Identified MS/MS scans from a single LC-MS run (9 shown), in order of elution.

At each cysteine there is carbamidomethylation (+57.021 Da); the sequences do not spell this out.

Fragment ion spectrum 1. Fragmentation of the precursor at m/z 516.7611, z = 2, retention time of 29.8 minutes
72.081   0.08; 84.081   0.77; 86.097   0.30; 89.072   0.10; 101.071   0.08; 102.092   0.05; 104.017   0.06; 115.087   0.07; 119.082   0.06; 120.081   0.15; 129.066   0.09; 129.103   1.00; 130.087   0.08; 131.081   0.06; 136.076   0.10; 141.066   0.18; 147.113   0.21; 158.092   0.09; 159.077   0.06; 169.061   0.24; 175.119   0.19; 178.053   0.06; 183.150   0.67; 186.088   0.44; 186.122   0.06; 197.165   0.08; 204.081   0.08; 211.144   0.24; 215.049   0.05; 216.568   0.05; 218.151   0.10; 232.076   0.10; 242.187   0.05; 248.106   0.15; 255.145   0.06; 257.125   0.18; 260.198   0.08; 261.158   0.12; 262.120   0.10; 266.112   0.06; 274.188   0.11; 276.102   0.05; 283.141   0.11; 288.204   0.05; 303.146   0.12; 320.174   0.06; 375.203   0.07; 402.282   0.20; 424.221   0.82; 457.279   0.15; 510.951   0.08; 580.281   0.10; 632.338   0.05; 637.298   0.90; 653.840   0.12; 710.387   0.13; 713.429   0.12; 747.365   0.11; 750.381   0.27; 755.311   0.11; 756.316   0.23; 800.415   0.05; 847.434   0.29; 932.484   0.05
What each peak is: 147.113 -> y1 | 218.151 -> y2 | 580.281 -> y6 | 637.298 -> y7 | 750.381 -> y8 | 847.434 -> y9 | 424.221 -> y9++ | 186.088 -> b2 | 283.141 -> b3 | 129.103 -> y1-H2O | 130.087 -> y1-NH3 | 169.061 -> b2-NH3 | 266.112 -> b3-NH3 | 158.092 -> a2 | 255.145 -> a3 | 84.081 -> imm K-NH3 | 86.097 -> imm L/I
Rank 1: ANPLGGSSMAK
Chance of being right: 0.99

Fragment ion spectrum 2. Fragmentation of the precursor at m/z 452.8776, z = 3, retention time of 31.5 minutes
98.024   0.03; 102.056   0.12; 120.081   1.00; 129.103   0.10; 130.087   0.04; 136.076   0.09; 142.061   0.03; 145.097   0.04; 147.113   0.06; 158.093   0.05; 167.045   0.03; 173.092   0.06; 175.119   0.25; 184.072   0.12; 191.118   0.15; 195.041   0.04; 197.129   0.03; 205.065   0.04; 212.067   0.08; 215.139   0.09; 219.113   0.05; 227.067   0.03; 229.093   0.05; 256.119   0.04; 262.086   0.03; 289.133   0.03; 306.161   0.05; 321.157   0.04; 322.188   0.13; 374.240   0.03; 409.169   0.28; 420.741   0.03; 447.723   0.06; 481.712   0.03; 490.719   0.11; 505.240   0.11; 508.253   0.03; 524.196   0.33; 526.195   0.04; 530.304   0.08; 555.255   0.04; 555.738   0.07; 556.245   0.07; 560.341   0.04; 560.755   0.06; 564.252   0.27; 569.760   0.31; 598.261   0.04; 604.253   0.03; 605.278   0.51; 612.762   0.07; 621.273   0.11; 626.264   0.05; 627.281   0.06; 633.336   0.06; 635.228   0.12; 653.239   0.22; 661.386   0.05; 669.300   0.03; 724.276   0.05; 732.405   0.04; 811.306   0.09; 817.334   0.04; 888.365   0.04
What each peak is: 175.119 -> y1 | 322.188 -> y2 | 508.253 -> y4 | 447.723 -> y7++ | 505.240 -> y8++ | 569.760 -> y9++ | 605.278 -> y10++ | 219.113 -> b2 | 158.093 -> y1-NH3 | 560.755 -> y9-H2O++ | 191.118 -> a2 | 102.056 -> imm E | 120.081 -> imm F
Rank 1: FAEDRETGEFR
Chance of being right: 0.99

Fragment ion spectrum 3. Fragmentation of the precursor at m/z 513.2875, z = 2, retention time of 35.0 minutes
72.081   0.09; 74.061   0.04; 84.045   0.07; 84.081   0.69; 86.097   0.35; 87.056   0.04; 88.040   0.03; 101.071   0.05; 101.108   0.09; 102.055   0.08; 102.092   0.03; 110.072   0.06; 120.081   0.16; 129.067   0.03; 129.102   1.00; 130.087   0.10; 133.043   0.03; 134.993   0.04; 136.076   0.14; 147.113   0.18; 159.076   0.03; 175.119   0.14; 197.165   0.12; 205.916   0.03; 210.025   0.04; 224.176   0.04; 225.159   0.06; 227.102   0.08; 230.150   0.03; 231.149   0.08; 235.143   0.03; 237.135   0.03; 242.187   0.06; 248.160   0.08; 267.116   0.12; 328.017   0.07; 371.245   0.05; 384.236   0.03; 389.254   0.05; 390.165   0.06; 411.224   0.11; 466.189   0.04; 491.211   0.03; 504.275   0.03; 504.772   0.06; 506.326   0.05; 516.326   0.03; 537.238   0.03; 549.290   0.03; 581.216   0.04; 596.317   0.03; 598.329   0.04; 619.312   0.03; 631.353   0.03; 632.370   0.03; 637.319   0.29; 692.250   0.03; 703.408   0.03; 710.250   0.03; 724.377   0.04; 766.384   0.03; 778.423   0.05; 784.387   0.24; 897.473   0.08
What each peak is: 147.113 -> y1 | 248.160 -> y2 | 411.224 -> y3 | 637.319 -> y5 | 784.387 -> y6 | 897.473 -> y7 | 242.187 -> b2 | 389.254 -> b3 | 129.102 -> y1-H2O | 130.087 -> y1-NH3 | 230.150 -> y2-H2O | 619.312 -> y5-H2O | 766.384 -> y6-H2O | 224.176 -> b2-H2O | 225.159 -> b2-NH3 | 371.245 -> b3-H2O | 235.143 -> b4-NH3++ | 598.329 -> b5-NH3 | 101.108 -> a1 | 504.772 -> precursor-NH3++ | 227.102 -> internal-PE | 390.165 -> internal-PEY | 491.211 -> internal-PEYT | 537.238 -> internal-FPEY | 74.061 -> imm T | 84.045 -> imm E-H2O | 84.081 -> imm K-NH3 | 86.097 -> imm L/I | 102.055 -> imm E | 120.081 -> imm F | 136.076 -> imm Y
Rank 1: KLFPEYTK
Chance of being right: 0.99
Further peaks fit a co-eluting peptide: RLNPDQLAIKTDR (3+), giving 175.119 -> y1 | 384.236 -> b3 | 596.317 -> b5 | 632.370 -> y5 | 703.408 -> y6 | 724.377 -> b6

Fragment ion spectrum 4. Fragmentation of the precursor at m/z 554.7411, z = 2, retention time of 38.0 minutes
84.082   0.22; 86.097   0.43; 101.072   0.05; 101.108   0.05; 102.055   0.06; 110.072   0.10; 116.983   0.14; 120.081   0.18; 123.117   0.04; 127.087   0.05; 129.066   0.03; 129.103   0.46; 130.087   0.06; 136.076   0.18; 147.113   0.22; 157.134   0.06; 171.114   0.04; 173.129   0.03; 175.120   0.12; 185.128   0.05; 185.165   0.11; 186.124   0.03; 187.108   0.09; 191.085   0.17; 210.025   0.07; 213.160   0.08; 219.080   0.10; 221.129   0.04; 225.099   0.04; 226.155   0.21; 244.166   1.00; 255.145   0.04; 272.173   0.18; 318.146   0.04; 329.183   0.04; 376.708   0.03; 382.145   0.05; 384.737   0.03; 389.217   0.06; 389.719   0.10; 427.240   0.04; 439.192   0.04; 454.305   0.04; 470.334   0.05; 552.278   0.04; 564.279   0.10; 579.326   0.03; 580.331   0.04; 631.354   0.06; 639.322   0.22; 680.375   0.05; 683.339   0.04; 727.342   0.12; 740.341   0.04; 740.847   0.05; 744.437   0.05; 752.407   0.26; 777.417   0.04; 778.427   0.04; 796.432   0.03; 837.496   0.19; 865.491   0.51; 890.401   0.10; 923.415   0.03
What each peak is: 175.120 -> y1 | 272.173 -> y2 | 564.279 -> y4 | 727.342 -> y5 | 890.401 -> y6 | 219.080 -> b2 | 382.145 -> b3 | 255.145 -> y2-NH3 | 318.146 -> b3-CH4SO | 191.085 -> a2 | 102.055 -> imm E | 136.076 -> imm Y
Rank 1: M(ox)AYYYEPR
Chance of being right: 0.99
Further peaks fit a co-eluting peptide: DVSHLAGSDPTEFRK (3+), giving 147.113 -> y1 | 439.192 -> b4 | 552.278 -> b5 | 579.326 -> y4 | 680.375 -> y5

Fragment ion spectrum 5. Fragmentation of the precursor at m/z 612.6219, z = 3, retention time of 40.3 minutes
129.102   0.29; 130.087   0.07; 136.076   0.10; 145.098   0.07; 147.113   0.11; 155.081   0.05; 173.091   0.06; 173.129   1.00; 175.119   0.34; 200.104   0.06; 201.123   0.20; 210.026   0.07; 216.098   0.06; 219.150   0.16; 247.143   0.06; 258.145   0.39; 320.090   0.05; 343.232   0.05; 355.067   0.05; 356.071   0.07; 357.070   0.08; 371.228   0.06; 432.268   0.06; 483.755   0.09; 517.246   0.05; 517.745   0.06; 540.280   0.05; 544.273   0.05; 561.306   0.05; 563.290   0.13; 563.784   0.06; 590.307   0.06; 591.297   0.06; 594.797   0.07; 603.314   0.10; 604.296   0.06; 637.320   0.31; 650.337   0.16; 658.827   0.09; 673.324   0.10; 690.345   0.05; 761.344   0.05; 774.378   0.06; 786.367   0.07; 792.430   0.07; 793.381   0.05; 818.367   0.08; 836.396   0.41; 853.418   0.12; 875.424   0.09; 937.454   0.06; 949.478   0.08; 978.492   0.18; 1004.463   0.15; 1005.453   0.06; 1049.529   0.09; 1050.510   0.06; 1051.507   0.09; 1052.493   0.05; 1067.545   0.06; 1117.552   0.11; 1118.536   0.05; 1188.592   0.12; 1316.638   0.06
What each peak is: 147.113 -> y1 | 637.320 -> y5 | 774.378 -> y6 | 875.424 -> y7 | 1004.463 -> y8 | 1117.552 -> y9 | 1188.592 -> y10 | 594.797 -> y10++ | 1316.638 -> y12 | 658.827 -> y12++ | 818.367 -> y15++ | 201.123 -> b2 | 129.102 -> y1-H2O | 130.087 -> y1-NH3 | 258.145 -> y2-H2O | 786.367 -> y15-CH4SO++ | 173.129 -> a2 | 200.104 -> internal-GAA | 320.090 -> internal-DGM(ox) | 136.076 -> imm Y
Rank 1: SLDGM(ox)GAALETHPYTEK
Chance of being right: 0.99

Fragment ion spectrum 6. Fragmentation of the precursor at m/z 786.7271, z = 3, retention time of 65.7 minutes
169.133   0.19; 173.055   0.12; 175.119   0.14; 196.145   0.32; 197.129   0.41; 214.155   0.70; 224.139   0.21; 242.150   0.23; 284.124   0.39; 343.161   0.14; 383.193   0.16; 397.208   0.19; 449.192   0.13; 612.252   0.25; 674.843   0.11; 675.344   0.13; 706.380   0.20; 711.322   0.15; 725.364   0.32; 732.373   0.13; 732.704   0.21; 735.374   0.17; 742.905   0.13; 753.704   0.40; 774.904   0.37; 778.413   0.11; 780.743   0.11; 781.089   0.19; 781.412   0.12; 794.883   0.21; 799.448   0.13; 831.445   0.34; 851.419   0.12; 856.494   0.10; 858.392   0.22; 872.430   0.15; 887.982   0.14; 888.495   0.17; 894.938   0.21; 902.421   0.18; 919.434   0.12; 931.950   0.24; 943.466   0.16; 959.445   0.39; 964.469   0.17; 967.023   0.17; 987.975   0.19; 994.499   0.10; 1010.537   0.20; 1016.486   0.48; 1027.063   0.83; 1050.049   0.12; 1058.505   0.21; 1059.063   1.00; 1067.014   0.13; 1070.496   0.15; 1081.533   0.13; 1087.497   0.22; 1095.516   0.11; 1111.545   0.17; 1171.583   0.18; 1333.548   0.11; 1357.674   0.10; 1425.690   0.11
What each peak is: 735.374 -> y6 | 872.430 -> y7 | 943.466 -> y8 | 1058.505 -> y9 | 1171.583 -> y10 | 1357.674 -> y12 | 931.950 -> y16++ | 1081.533 -> y19++ | 753.704 -> y20+++ | 197.129 -> b2 | 383.193 -> b4 | 902.421 -> b8 | 994.499 -> y9-CH4SO | 1070.496 -> b10-H2O | 169.133 -> a2
Rank 1: VPGEIYQDVSVLDAHNVM(ox)VEK
Chance of being right: 0.99

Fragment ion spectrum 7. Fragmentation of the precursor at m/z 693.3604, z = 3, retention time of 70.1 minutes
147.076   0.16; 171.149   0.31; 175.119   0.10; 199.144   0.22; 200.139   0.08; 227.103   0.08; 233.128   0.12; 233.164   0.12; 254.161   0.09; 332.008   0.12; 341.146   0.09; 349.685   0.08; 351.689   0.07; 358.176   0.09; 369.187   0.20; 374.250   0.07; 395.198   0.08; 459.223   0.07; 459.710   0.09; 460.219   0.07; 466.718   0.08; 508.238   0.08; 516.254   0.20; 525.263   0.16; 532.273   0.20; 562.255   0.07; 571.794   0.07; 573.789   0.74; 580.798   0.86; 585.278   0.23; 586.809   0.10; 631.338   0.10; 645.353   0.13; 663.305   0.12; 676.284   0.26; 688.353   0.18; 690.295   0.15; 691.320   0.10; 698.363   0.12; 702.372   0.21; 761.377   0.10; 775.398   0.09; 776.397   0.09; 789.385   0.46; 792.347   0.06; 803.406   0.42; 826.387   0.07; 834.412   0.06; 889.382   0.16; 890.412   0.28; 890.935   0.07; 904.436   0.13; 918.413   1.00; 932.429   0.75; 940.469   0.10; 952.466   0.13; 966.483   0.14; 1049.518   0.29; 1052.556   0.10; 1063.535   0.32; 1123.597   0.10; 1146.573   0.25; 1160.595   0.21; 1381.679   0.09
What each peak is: 1052.556 -> y9 | 1123.597 -> y10 | 1381.679 -> y12 | 776.397 -> y14++ | 890.935 -> y16++ | 940.469 -> y17++ | 199.144 -> b2 | 966.483 -> b18++ | 200.139 -> y2-H2O | 171.149 -> a2
Rank 1: VVVNDGLEEAYAELKETAK
Chance of being right: 0.90

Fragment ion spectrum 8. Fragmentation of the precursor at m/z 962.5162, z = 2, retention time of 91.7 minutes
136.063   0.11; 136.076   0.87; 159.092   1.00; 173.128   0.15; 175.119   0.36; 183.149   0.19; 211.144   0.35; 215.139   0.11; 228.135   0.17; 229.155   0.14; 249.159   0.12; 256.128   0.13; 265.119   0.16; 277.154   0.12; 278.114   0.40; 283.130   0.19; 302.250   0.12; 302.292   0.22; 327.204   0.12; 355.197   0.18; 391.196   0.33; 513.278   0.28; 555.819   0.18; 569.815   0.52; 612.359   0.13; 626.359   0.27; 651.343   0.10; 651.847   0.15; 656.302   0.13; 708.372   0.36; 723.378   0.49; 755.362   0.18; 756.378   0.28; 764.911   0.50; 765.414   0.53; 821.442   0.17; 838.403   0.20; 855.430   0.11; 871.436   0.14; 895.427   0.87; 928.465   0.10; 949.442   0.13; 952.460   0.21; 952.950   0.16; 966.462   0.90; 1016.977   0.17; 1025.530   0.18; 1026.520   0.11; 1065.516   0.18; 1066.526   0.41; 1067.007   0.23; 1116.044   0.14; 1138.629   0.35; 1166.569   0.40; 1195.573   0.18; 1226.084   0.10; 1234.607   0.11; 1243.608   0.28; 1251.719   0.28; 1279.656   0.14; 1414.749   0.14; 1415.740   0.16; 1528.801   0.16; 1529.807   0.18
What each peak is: 283.130 -> y2 | 211.144 -> b2 | 1025.530 -> b9 | 513.278 -> b9++ | 1138.629 -> b10 | 569.815 -> b10++ | 1251.719 -> b11 | 626.359 -> b11++ | 1414.749 -> b12 | 1528.801 -> b13 | 764.911 -> b13++ | 821.442 -> b14++ | 265.119 -> y2-H2O | 656.302 -> y5-NH3 | 183.149 -> a2 | 391.196 -> internal-IYN | 136.076 -> imm Y | 765.414 -> b13++ iso1 | 1415.740 -> b12 iso1 | 1529.807 -> b13 iso1
Rank 1: IPLSTVYHNLIYNLYT
Chance of being right: 0.90

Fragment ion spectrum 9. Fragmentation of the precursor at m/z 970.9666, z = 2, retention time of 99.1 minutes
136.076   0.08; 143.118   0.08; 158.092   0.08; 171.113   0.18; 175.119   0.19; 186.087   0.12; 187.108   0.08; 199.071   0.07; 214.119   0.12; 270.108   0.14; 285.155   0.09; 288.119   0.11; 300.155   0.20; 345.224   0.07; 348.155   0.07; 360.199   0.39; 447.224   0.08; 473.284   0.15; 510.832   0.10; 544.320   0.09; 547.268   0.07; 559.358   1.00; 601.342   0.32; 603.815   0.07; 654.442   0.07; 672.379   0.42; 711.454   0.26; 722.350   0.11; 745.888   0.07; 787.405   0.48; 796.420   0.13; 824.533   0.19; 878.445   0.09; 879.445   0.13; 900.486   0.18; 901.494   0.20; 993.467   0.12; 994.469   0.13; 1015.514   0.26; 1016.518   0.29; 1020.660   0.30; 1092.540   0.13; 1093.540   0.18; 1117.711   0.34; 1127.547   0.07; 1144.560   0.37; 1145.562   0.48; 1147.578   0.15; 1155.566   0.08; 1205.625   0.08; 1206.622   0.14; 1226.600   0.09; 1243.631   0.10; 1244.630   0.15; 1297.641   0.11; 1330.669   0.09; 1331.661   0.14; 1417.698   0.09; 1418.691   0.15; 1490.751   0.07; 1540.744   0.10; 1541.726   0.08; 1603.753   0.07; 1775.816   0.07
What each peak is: 796.420 -> y8 | 1155.566 -> y11 | 1226.600 -> y12 | 1297.641 -> y13 | 1540.744 -> y15 | 288.119 -> b3 | 199.071 -> b2-H2O | 270.108 -> b3-H2O
Rank 1: DTAINEAADMLGFVTSGTK
Chance of being right: 0.90

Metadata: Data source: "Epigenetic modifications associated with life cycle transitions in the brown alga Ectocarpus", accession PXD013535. The biological source of the sample is Ectocarpus siliculosus. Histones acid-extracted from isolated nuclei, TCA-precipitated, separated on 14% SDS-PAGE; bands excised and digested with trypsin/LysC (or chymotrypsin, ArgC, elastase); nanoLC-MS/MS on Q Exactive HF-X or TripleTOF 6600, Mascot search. Sample conditions: strain: Ec32; material: histones from isolated nuclei; extract: acid-extracted histones, SDS-PAGE gel band, protease digest. The sample was digested using trypsin. Precursors were fragmented using HCD; instrument: Q Exactive HF-X.